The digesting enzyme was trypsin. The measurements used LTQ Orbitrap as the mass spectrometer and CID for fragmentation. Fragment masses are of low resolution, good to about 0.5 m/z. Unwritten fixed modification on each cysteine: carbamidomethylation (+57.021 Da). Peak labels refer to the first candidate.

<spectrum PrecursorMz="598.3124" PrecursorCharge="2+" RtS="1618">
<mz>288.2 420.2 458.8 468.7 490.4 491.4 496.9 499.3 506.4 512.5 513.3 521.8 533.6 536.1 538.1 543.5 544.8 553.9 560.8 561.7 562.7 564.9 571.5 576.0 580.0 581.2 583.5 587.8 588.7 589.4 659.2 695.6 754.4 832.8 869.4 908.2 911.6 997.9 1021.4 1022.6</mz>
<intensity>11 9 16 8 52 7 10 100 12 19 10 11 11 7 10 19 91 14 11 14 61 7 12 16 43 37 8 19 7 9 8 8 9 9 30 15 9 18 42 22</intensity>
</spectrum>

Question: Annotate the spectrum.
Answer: {"y2": 288.2, "y4": 506.4, "y6": 754.4, "y7": 869.4, "y8^2+": 499.3, "b8": 908.2, "b9": 1021.4, "y8-H2O^2+": 490.4}

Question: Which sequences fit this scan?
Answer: VVQDFTM[+15.9949]AIR
Estimated probability: 0.99
Not ruled out: n/a

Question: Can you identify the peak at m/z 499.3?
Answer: The peak at m/z 499.3 is the ion y8^2+, which here means the last 8 residues (QDFTMAIR), charge 2+.

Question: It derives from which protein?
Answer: C2H2-type domain-containing protein (Tb10.70.5020, Q38BY1), residues 497 to 506.

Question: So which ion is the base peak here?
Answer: mz=499.3; ion=y8^2+; description=the last 8 residues (QDFTMAIR), charge 2+